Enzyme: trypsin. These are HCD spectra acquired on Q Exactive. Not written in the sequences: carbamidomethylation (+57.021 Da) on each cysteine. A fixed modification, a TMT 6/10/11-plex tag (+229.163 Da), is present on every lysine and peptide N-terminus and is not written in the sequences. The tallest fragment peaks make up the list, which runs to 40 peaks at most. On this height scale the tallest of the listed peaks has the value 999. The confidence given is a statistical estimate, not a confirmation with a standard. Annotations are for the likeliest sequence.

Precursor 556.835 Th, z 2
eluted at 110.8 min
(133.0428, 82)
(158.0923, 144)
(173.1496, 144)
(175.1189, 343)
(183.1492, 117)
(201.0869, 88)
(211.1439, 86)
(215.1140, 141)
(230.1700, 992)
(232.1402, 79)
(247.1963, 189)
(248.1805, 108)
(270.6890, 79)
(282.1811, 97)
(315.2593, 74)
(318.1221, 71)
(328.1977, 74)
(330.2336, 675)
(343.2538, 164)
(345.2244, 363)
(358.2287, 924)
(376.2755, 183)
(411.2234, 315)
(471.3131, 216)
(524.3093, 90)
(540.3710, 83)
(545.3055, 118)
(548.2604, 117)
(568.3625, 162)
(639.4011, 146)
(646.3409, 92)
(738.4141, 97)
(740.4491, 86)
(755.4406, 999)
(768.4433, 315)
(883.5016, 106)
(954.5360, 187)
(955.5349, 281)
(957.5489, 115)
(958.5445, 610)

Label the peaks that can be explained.
175.1189: y1 +R
232.1402: y2 +G
345.2244: y3 +I
545.3055: y5 +AE
755.4406: y7 +PI
358.2287: b1 +Q
568.3625: b3 +PI
639.4011: b4 +A
768.4433: b5 +E
158.0923: y1-NH3
215.1140: y2-NH3
328.1977: y3-NH3
738.4141: y7-NH3
330.2336: a1
540.3710: a3
740.4491: a5
183.1492: PI-CO internal
201.0869: AE internal
211.1439: PI internal
282.1811: PIA internal
411.2234: PIAE internal
524.3093: PIAEI internal
230.1700: tag ion

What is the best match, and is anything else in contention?
QPIAEIGR
Conf.: 0.99

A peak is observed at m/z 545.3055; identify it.
For m/z 545.3055, the assignment is y5: the last 5 residues (AEIGR), charge 1+.